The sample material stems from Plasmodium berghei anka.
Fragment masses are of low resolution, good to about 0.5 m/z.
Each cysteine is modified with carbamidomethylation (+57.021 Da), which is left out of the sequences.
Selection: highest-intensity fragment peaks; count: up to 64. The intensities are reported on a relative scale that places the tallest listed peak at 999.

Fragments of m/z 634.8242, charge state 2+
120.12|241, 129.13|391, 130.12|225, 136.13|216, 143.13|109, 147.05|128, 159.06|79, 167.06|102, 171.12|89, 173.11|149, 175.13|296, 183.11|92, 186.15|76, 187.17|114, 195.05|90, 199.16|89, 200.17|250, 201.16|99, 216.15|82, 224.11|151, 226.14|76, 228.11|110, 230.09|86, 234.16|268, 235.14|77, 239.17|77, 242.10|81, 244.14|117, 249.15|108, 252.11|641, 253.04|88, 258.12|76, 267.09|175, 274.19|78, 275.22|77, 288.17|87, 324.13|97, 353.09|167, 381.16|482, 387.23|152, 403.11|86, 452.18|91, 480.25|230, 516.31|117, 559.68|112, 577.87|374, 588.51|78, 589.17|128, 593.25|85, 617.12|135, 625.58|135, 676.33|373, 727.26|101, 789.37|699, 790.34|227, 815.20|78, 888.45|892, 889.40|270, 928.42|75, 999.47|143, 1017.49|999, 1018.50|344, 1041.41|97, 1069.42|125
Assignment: GGHEVLCELVR
Assignment confidence: 99%
PTMs: only the fixed ones; Chemical formula: C53H89N17O17S; Precursor error: -0.4 ppm; Intensity explained: 58%; Bond coverage: 9 of 10; Precursor neutral mass: 1267.634 Da
Peak assignments:
y1+ 175.13
a3+ 224.11
b3-H2O+ 234.16
b3+ 252.11
y2+ 274.19
a4+ 353.09
b4+ 381.16
y3+ 387.23
a5+ 452.18
b5+ 480.25
y4+ 516.31
y9++ 577.87
b6+ 593.25
y5+ 676.33
y6+ 789.37
y6+ M+1 790.34
y7+ 888.45
y7+ M+1 889.40
y8-H2O+ 999.47
y8+ 1017.49
y8+ M+1 1018.50